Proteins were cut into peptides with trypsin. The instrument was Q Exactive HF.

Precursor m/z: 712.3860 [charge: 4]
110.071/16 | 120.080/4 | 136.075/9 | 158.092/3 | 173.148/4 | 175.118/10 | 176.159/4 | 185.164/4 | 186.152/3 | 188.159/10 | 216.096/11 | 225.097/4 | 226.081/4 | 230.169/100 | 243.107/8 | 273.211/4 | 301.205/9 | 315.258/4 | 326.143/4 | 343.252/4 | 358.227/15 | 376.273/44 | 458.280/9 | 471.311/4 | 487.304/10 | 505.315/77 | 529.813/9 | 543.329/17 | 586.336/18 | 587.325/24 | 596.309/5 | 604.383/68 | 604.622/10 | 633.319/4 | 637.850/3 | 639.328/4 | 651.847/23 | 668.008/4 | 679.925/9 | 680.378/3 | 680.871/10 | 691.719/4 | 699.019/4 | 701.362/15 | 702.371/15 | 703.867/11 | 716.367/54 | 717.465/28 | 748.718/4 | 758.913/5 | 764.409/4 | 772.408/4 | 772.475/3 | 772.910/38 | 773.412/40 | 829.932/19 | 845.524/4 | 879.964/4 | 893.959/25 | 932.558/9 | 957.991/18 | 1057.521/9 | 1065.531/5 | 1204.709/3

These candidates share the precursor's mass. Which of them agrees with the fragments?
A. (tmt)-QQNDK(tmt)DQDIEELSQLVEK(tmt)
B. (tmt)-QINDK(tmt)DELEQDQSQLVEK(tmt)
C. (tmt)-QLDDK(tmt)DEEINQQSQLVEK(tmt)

C ((tmt)-QLDDK(tmt)DEEINQQSQLVEK(tmt)).

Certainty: 0.99
Peak annotations: 230.169: tag ion; 505.315: y2; 604.383: y3; 716.367: b8++; 376.273: y1; 773.412: b9++ iso1; 772.910: b9++; 717.465: y4; 893.959: b11++; 587.325: b6++; 651.847: b7++; 829.932: b10++; 957.991: b12++; 586.336: b3; 358.227: b1; 701.362: b4; 216.096: internal-QS; 487.304: y2-H2O; 529.813: b5++; 932.558: y6; 243.107: internal-NQ; 1065.531: b14++; 845.524: y5; 471.311: b2